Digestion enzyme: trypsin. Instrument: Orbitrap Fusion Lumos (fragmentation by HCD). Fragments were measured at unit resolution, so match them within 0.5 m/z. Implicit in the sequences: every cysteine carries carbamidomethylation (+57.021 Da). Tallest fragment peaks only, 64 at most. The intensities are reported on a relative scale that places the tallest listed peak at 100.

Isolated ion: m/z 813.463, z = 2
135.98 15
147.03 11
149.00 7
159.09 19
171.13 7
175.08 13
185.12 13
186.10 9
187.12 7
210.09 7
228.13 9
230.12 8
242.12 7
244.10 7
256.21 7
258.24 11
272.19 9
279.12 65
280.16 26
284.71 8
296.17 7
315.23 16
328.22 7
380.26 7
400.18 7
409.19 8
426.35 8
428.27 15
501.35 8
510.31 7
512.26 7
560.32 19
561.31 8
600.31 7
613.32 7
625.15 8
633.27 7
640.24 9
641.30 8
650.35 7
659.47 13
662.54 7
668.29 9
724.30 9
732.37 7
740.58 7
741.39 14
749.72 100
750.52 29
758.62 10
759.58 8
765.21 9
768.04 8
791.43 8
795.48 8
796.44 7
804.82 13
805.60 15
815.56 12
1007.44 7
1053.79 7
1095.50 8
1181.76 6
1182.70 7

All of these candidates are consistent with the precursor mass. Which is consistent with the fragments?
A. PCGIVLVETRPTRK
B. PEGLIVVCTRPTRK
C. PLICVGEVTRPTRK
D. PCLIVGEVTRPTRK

A
Matched b and y ions stand at 11 for A, 7 for B, 7 for C and 8 for D.

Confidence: secure, 99%
Fragment assignments:
y1 147.03
y4 501.35
y6 758.62
y13²⁺ 765.21
b2 258.24
b3 315.23
b4 428.27
b6 640.24
y10-NH3 1181.76
a2 230.12
a4 400.18
precursor-H2O²⁺ 804.82